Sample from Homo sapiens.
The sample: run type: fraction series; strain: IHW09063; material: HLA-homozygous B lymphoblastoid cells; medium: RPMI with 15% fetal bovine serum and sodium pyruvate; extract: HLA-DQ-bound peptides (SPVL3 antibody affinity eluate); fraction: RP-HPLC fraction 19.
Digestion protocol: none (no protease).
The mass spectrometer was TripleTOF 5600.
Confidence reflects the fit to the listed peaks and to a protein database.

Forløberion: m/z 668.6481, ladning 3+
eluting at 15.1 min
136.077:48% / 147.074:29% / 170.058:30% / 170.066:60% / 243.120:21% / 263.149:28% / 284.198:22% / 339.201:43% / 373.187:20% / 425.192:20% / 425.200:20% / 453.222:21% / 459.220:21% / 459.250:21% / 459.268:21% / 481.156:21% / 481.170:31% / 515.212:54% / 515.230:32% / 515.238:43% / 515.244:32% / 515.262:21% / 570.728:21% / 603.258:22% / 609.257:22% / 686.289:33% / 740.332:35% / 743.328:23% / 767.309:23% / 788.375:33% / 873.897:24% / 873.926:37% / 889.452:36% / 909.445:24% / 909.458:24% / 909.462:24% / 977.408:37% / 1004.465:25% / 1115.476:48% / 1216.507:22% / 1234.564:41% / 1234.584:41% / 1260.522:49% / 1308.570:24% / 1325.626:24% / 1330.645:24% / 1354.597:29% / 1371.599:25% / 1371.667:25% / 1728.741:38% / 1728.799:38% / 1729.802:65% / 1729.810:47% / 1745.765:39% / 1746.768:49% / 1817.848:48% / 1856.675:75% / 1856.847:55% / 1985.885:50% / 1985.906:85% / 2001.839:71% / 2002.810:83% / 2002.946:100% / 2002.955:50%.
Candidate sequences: {"WAVLYHTEDTRDQNQQ": "secure"}
Calculated mass: 2002.9133 Da
Mass error: +4.6 ppm
Explained intensity: 30%
Bonds covered: 9 of 15
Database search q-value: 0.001
Protein: Calcium-activated potassium channel subunit beta-1 (KCNMB1, Q16558)
Protein's organism: Homo sapiens
Observed mass: 2002.922 Da
Peaks accounted for:
b14: 1729.80
y14: 1746.77
Y immonium: 136.08
b9: 1115.48
y15: 1817.85
y14-H2O 13C: 1729.81
y10: 1234.56
y14-H2O: 1728.80
y6: 788.38
y11²⁺: 686.29
y1: 147.07
y11-NH3: 1354.60
y8: 1004.47
y11: 1371.60
y15²⁺: 909.45
y14²⁺: 873.90
y10-H2O: 1216.51
int(AVL): 284.20
y10-NH3²⁺: 609.26
int(LYHT): 515.26
int(DTR): 373.19